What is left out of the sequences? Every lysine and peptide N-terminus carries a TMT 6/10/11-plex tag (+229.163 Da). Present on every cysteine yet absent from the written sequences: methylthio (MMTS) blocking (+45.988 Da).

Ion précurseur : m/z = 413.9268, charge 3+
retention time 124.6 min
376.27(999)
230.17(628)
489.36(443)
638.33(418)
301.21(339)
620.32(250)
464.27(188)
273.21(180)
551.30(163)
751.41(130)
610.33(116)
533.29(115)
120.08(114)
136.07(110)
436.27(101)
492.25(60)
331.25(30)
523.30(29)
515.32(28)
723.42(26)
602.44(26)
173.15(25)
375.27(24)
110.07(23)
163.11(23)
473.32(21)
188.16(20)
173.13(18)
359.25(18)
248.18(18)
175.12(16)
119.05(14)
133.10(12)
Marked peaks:
- y1 +K, 376.27
- y2 +I, 489.36
- y3 +L, 602.44
- b1 +A, 301.21
- b2 +Y, 464.27
- b3 +S, 551.30
- b4 +S, 638.33
- b5 +L, 751.41
- y1-17, 359.25
- b3-18, 533.29
- b4-18, 620.32
- a1, 273.21
- a2, 436.27
- a3, 523.30
- a4, 610.33
- a5, 723.42
- imm. Y, 136.07
- intact tag, 230.17
Peptide candidates:
1. AYSSLIK 99%
Mods: only the fixed ones
Formula: C52[13C]8H100N10[15N]2O15
Error: -4.4 ppm
Cleavages seen: 6 of 6
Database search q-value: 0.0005
Neutral mass: 1238.759 Da

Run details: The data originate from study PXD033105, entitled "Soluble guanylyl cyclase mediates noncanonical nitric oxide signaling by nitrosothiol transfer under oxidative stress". The study covers Mus musculus and Rattus norvegicus. The sample was digested using trypsin. Acquisition instrument: Q Exactive HF.